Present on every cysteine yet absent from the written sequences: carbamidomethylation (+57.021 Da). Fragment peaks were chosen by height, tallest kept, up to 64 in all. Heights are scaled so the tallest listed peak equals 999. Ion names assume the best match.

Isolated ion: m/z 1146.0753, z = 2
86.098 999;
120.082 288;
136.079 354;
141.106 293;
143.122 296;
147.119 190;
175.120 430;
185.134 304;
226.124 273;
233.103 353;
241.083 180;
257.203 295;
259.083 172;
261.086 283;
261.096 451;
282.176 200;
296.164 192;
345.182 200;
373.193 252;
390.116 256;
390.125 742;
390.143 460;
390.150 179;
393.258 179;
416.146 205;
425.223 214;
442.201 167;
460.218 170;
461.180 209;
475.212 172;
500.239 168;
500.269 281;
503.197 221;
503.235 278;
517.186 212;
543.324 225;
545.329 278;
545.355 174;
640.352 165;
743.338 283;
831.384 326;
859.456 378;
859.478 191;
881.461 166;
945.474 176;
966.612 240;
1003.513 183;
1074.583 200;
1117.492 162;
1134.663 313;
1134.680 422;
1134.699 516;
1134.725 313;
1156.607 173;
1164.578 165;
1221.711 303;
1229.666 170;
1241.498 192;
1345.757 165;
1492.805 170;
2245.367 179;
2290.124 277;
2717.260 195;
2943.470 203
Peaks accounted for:
545.355,y4
1074.583,y9
1345.757,y12 +SLA
1492.805,y13 +F
859.456,y16²⁺ +PAG
261.086,b2 +ME
86.098,imm(L/I)
120.082,imm(F)
Interpretation: MEELAPAGFSLATDIAEWLVK - fairly confident
Modified residues: none | Theoretical neutral mass: 2290.1555 Da | Error: -8.5 ppm | Intensity explained: 16% | Bonds covered: 6 of 20 | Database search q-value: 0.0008 | Protein match: Argininosuccinate lyase (argH, A0ABM9H108) | Location: 364-384 | Taxon: Streptomyces globisporus | Order not shown by the fragments: M1-E2, E3-A5, P6-G8, S10-A12, T13-E17, W18-K21

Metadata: The sample was obtained from Streptomyces globisporus. Sample details: material: mycelium; setting: rhizosphere isolate of wild medicinal plants; medium: ISP-4 broth; time: 3 days growth; extract: intracellular proteins, tryptic digest. Proteins were subjected to digestion with trypsin. Spectrometer: TripleTOF 5600.